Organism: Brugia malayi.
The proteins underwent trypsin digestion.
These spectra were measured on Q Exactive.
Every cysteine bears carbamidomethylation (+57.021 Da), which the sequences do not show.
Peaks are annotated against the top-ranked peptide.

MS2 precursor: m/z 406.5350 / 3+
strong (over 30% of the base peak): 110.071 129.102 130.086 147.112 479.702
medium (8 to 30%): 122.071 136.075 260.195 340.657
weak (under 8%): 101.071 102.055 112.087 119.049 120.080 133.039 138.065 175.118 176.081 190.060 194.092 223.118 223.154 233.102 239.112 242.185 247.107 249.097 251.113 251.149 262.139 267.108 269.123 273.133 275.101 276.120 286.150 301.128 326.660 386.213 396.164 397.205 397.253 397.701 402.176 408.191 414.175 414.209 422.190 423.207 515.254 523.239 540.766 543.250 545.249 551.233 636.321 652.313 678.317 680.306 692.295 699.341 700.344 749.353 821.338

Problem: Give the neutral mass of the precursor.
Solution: 1216.583 Da, i.e. (m/z − 1.00728) × 3.

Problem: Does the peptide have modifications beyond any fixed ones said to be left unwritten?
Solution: The answer is no.

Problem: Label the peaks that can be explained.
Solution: 147.112 -> y1, 260.195 -> y2, 540.766 -> y8 2+, 267.108 -> b2, 423.207 -> b3, 680.306 -> b5, 340.657 -> b5 2+, 422.190 -> b6 2+, 479.702 -> b7 2+, 129.102 -> y1-H2O, 130.086 -> y1-NH3, 242.185 -> y2-H2O, 249.097 -> b2-H2O, 239.112 -> a2, 652.313 -> a5, 286.150 -> internal ER, 414.209 -> internal ERQ, 543.250 -> internal ERQE, 101.071 -> Q immonium, 102.055 -> E immonium, 110.071 -> H immonium, 112.087 -> R-NH3 immonium, 136.075 -> Y immonium

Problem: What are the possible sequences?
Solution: HERQEYDLK
Estimated probability: 99%

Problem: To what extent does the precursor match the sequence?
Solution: The calculated m/z comes out at 406.5352, for an error of -0.4 ppm.